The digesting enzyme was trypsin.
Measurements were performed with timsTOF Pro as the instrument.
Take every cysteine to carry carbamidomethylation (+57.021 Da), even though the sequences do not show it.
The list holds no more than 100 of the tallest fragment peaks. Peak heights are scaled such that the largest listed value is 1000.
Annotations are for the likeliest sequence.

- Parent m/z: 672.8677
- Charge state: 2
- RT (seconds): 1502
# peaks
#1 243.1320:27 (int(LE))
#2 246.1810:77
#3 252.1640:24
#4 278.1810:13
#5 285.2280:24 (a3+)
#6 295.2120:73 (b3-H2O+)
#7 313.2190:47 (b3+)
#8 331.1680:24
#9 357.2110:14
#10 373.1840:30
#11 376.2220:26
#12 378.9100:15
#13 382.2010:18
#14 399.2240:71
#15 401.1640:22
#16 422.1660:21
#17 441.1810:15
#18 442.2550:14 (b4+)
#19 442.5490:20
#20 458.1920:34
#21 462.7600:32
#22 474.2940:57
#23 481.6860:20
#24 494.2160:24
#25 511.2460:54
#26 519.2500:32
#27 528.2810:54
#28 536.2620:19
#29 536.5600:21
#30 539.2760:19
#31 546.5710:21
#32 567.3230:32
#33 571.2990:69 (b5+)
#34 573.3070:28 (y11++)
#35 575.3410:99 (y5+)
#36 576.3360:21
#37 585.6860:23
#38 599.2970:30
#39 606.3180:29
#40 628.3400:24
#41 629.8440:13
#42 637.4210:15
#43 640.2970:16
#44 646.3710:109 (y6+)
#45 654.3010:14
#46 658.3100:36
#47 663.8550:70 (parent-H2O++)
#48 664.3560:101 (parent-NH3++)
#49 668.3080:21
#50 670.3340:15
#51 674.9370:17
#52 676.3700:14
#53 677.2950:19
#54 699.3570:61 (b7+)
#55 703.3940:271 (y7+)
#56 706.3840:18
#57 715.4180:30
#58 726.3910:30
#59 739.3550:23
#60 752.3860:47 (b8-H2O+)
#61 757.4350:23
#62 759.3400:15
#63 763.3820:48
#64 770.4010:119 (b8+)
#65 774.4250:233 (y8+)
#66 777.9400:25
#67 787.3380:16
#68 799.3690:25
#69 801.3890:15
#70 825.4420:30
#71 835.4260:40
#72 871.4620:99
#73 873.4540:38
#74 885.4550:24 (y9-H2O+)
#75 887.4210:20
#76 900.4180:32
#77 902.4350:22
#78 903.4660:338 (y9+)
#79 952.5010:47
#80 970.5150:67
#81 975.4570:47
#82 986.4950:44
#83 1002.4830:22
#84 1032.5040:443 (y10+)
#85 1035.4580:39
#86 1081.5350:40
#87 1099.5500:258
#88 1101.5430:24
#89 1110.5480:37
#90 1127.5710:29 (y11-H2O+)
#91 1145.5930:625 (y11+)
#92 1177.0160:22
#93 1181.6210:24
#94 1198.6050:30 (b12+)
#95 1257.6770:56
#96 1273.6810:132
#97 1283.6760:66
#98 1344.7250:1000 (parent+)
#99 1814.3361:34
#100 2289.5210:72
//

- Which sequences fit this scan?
    KALEEAGASVELK: 0.90
  AKLEEAGASVELK: 0.05

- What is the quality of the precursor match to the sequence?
  m/z (calc) = 672.8721; error = -6.5 ppm.

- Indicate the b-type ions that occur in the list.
  b3, b4, b5, b7, b8 and b12.

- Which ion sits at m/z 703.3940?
  Ion: y7+. m/z: 703.3940. Corresponds to the last 7 residues (GASVELK), charge 1+.